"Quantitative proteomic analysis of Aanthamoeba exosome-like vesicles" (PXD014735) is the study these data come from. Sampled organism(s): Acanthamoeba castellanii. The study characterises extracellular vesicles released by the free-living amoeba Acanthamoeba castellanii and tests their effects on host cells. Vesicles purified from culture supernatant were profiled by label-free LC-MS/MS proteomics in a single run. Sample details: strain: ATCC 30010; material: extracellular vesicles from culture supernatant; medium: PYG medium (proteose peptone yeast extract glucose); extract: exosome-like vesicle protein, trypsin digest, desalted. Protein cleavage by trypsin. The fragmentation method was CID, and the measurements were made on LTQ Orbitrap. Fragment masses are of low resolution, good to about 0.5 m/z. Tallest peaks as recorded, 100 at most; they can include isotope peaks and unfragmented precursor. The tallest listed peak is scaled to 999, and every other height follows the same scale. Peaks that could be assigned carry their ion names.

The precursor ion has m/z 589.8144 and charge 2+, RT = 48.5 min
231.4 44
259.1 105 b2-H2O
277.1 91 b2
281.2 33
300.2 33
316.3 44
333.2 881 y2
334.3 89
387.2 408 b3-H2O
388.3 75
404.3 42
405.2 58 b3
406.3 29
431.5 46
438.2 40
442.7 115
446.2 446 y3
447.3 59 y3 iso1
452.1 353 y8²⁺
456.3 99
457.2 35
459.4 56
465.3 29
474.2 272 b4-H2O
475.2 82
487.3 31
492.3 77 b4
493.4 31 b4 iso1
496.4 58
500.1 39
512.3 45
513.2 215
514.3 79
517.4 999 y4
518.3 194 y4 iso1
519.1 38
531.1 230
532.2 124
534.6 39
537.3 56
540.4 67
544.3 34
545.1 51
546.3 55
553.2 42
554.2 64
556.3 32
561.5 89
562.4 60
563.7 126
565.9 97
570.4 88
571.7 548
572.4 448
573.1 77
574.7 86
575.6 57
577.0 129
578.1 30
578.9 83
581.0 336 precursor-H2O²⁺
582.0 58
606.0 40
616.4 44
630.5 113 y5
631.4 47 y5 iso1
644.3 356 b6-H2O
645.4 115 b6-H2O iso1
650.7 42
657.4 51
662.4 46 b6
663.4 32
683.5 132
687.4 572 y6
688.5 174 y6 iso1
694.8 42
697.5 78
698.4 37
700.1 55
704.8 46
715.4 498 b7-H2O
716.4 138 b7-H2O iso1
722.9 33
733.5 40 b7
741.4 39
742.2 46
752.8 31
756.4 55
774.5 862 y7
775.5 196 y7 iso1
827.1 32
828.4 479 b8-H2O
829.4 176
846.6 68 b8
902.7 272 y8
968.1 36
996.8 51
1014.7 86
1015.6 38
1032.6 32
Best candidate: EFQSGLAIWK
P(correct): 99%
PTMs: none | Chemical formula: C56H83N13O15 | Precursor error: +0.9 ppm | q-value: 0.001 | Source protein: Leucine-binding protein domain-containing protein (ACA1_279470, L8H749) | Residues: 386-395 | Taxon: Acanthamoeba castellanii